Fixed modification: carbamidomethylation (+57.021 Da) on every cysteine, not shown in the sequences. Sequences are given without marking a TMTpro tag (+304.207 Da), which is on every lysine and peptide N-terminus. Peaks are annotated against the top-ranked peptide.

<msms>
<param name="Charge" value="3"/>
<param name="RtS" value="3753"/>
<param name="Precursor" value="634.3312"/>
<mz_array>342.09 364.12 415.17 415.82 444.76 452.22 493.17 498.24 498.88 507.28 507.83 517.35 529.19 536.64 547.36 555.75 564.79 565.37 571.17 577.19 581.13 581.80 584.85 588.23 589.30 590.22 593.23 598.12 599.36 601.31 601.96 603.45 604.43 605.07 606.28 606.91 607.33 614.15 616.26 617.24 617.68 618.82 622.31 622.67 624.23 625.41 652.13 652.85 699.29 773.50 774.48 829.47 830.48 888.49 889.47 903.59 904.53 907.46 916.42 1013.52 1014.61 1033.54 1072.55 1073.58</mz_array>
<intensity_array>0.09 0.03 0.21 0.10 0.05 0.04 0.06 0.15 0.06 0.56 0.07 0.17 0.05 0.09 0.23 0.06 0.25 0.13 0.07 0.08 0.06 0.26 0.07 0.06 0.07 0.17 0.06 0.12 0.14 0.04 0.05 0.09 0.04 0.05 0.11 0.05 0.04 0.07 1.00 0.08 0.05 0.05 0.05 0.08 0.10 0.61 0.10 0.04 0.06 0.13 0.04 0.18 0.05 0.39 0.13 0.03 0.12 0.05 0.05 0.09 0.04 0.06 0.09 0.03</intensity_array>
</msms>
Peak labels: 415.17 -> y7^2+, 498.24 -> y9-H2O^2+, 507.28 -> y9^2+, 547.36 -> b2, 564.79 -> y10^2+, 603.45 -> y5, 604.43 -> y5 iso1, 616.26 -> a3, 773.50 -> b4, 774.48 -> b4 iso1, 829.47 -> y7, 830.48 -> y7 iso1, 888.49 -> b5, 889.47 -> b5 iso1, 916.42 -> y8, 1013.52 -> y9, 1014.61 -> y9 iso1, 1072.55 -> b7, 1073.58 -> b7 iso1
Rank 1: LEPEDPSPEVTVER
Confidence: 90%
Modified residues: only the fixed ones
Molecular formula: C76[13C]7H134N18[15N]2O30
Calculated mass: 1899.9750 Da
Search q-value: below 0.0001
Protein: NUDIX hydrolase (KY5_7249, A0A291QL57)
Position in protein: 40-53
Residues the ladder does not order: L1-E2, P3-E4, P8-E9, V10-R14

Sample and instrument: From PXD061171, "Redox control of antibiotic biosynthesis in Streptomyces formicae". In terms of species, the sample is from Streptomyces formicae. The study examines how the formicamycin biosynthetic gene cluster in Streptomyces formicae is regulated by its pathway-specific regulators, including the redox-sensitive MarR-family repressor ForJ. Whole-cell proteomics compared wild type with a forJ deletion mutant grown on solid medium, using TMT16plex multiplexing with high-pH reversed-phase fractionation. Cleaved with trypsin. MS2 spectra: CID, acquired on Orbitrap Eclipse. Fragments were measured at unit resolution, so match them within 0.5 m/z.